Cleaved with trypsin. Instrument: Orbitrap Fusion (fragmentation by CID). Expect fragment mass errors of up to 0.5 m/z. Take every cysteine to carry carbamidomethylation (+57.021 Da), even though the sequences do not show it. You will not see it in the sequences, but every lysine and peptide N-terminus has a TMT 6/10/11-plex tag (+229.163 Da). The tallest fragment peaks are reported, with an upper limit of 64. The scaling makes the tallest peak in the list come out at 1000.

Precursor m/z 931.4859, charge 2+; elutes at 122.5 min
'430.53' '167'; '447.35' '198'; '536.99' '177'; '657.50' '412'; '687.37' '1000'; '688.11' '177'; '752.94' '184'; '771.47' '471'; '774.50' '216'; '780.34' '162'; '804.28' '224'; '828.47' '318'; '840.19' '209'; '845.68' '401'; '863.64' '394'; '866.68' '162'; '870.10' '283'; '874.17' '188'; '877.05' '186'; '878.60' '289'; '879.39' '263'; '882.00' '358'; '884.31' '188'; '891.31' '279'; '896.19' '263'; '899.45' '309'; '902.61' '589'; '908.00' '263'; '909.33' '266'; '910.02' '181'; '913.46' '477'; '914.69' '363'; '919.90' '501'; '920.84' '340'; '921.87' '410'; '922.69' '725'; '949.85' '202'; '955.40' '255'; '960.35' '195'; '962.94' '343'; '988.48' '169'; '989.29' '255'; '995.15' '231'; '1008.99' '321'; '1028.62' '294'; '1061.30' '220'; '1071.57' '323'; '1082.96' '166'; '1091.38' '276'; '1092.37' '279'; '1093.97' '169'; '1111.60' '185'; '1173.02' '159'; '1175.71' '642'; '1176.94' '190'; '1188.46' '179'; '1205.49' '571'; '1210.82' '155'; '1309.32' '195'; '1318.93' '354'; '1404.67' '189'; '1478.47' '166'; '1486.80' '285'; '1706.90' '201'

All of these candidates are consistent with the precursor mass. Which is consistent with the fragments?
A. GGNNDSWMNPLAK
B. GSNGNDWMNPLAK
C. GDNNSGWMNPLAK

Chosen: A (GGNNDSWMNPLAK). b and y ions matched: 12 for A, 10 for B and 9 for C.

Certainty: 99%
Fragment matches:
mz,ion
687.37,b5
922.69,prec-H2O^2+
1175.71,y8
902.61,y6
1205.49,b9
771.47,y5
657.50,y4
1486.80,b12
1091.38,b8
774.50,b6
447.35,y2
960.35,b7
1404.67,y10
1188.46,b9-NH3